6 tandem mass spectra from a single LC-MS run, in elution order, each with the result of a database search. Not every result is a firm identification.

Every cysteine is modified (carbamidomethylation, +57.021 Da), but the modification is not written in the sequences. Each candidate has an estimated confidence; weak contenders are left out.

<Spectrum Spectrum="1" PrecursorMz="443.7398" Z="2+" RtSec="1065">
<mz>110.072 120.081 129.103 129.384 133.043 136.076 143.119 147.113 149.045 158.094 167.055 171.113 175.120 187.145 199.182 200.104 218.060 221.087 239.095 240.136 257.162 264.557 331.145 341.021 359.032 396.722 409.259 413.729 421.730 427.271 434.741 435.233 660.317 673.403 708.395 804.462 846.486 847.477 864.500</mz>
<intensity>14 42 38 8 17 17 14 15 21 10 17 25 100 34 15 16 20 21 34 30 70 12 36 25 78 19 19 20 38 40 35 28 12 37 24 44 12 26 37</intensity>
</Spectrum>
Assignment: unassigned

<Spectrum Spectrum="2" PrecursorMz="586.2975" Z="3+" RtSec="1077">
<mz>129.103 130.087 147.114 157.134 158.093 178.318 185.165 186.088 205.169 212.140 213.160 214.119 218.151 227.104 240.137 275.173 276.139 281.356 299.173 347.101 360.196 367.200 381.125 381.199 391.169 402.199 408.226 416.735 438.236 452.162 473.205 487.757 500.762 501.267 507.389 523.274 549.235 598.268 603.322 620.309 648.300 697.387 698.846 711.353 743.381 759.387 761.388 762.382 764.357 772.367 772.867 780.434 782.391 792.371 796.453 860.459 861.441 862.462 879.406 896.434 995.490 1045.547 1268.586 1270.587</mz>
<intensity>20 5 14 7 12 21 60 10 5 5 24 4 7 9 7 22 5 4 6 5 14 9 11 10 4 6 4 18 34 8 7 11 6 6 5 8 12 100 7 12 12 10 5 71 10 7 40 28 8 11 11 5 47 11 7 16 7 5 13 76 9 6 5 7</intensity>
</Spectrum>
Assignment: no reliable match
Part of the spectrum fits: LVM[+15.9949]KDSAVNAICYGAK/3 at m/z 585.96, with 147.114 [y1] | 213.160 [b2] | 218.151 [y2] | 275.173 [y3] | 360.196 [b3] | 438.236 [y4] | 598.268 [y5] | 711.353 [y6] | 761.388 [b7] | 782.391 [y7] | 860.459 [b8] | 896.434 [y8] | 1268.586 [y12]

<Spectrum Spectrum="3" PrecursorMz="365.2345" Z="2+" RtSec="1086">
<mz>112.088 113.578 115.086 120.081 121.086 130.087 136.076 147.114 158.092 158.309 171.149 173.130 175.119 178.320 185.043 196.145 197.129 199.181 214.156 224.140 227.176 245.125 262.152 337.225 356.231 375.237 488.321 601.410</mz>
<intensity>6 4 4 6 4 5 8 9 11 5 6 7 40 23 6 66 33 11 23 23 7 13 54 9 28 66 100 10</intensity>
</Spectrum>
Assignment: no peptide assigned

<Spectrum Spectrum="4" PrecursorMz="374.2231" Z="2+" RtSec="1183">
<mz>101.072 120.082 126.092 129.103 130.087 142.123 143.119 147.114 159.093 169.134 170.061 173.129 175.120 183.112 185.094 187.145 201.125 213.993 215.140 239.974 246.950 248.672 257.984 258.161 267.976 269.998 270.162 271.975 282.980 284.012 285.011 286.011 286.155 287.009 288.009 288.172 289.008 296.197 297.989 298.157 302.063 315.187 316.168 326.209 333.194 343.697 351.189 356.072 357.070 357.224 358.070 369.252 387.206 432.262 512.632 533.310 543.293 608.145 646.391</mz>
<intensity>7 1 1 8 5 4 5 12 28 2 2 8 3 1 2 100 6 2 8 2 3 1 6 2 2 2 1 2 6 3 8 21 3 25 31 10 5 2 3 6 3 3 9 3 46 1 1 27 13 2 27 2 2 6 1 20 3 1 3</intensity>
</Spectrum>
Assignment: no peptide assigned

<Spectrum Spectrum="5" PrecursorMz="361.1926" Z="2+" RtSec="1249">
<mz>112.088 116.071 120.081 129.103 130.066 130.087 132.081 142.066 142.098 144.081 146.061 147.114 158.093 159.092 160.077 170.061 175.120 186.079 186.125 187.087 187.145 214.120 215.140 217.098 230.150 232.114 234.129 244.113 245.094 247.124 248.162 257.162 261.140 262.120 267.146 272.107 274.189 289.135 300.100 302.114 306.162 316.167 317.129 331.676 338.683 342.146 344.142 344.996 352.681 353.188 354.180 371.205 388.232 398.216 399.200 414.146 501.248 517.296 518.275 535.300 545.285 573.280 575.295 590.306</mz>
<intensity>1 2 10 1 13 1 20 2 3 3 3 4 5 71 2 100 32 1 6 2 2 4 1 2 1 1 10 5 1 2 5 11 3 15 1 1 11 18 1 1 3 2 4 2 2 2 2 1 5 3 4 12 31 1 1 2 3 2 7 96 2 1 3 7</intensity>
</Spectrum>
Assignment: no reliable match

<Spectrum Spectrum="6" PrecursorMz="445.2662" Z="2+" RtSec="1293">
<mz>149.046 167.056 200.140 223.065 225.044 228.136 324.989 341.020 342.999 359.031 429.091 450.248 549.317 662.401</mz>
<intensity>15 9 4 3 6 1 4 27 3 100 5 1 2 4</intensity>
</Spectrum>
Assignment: NIIVGFAR
How sure: fairly confident, 85%
What each peak is: 200.140 [a2] | 662.401 [y6] | 549.317 [y5] | 228.136 [b2] | 450.248 [y4]

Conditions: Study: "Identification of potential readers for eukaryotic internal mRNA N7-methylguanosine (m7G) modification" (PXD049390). Source organism: Homo sapiens. Conditions of this sample: strain: HepG2; material: cell lysate; extract: biotinylated RNA probe streptavidin pull-down; fraction: gel band 05. enzyme=trypsin. The instrument was Orbitrap Fusion Lumos.